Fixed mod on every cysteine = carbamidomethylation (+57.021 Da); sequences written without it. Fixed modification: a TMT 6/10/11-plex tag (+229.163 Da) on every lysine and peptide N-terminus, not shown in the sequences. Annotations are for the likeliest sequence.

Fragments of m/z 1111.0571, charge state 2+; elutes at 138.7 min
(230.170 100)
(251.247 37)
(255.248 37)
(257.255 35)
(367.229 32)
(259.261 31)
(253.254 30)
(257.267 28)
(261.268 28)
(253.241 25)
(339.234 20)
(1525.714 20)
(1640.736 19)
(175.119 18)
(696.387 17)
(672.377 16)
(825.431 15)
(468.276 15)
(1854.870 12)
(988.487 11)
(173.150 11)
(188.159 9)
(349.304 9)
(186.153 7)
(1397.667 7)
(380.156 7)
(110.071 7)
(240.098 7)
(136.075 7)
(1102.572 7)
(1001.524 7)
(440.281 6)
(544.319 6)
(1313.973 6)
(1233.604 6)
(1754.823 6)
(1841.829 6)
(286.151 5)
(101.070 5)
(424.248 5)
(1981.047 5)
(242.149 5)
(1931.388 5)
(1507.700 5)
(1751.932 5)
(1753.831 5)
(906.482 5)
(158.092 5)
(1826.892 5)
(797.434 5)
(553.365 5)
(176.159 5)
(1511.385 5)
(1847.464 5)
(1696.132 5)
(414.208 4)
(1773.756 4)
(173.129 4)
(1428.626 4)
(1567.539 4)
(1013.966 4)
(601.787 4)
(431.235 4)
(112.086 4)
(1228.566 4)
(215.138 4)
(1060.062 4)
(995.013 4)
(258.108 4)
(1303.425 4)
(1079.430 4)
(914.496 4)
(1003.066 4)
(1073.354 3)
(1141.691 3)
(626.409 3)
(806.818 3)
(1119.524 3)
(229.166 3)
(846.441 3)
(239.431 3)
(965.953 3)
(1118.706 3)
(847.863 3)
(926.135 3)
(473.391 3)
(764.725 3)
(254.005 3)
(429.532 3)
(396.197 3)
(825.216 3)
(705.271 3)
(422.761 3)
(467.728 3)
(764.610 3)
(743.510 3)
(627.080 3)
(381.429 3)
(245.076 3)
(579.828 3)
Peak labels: 175.119 y1; 431.235 y3; 544.319 y4; 672.377 y5; 914.496 y7; 1001.524 y8; 1102.572 y9; 1233.604 y10; 1525.714 y12; 1640.736 y13; 1753.831 y14; 1854.870 y15; 367.229 b1; 468.276 b2; 696.387 b4; 825.431 b5; 988.487 b6; 1119.524 b7; 158.092 y1-NH3; 286.151 y2-NH3; 414.208 y3-NH3; 1507.700 y12-H2O; 601.787 b8-H2O^2; 339.234 a1; 440.281 a2; 553.365 a3; 797.434 a5; 101.070 Q immonium; 110.071 H immonium; 112.086 R-NH3 immonium; 136.075 Y immonium; 230.170 cleaved tag; 1754.823 y14 13C
Peptide matches: {"HTIDEYMTSLEQLQQR": 0.99}
PTMs: only the fixed ones; Formula: C92[13C]4H154N25[15N]O32S; Calculated monoisotopic mass: 2220.1048 Da; Error: -2.3 ppm; Matched intensity: 44%; Bond coverage: 13 of 15; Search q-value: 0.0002; Source protein: VWFD domain-containing protein (MGAL_10B092382A, A0A8B6HNF8); Position in protein: 2375-2390; Organism: Mytilus galloprovincialis; Observed mass: 2220.100 Da; Order taken from the database: L10-E11

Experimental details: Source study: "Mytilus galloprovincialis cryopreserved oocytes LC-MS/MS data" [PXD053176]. The sample was taken from Mytilus galloprovincialis. Sample conditions: material: oocytes; multiplexed conditions: seawater control, DMSO 1.5 M, ethylene glycol 1.5 M, each cryoprotectant with flash freezing or monitored slow freezing; fraction: 5. Proteolysis: trypsin. The experiment used LTQ Orbitrap Elite as its mass spectrometer.